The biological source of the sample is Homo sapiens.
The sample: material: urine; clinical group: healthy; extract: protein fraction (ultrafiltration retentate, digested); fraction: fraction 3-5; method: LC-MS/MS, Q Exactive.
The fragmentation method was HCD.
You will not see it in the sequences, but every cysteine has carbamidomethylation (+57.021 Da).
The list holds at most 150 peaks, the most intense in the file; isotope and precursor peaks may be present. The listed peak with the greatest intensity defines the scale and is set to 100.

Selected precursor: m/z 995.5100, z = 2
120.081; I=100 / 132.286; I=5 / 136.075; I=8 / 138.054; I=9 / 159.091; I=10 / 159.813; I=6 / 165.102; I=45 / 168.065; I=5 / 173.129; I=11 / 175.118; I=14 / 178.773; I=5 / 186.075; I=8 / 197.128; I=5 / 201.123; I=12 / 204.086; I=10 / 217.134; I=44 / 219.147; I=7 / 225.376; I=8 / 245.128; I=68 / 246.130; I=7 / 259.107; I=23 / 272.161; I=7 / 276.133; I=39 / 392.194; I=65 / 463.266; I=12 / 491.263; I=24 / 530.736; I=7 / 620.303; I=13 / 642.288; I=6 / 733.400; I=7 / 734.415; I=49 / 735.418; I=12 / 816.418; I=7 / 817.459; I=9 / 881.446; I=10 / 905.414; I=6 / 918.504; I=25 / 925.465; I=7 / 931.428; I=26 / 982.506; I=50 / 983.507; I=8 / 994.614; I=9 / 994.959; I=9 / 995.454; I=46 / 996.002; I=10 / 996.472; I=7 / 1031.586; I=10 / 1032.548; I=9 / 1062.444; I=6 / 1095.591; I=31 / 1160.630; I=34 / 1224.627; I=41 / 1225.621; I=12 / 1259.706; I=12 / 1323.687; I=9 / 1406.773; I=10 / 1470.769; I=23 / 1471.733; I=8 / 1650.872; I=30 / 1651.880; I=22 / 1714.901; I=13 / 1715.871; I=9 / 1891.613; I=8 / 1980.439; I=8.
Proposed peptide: FQPFFVELTM(+15.99)PYSVIR (confident, 99%)
Mods: oxidation on M10 | Elemental formula: C96H140N20O24S | Intensity explained: 54% | Bonds covered: 9 of 15
Peak assignments:
175.118,y1
734.415,y6
881.446,y7
982.506,y8
1095.591,y9
1224.627,y10
1323.687,y11
1470.769,y12
1714.901,y14
276.133,b2
817.459,y7-CH4SO
918.504,y8-CH4SO
1031.586,y9-CH4SO
1160.630,y10-CH4SO
1406.773,y12-CH4SO
259.107,b2-NH3
392.194,PFF internal
491.263,PFFV internal
620.303,PFFVE internal
120.081,F immonium
136.075,Y immonium
735.418,y6 M+1
983.507,y8 M+1
1225.621,y10 M+1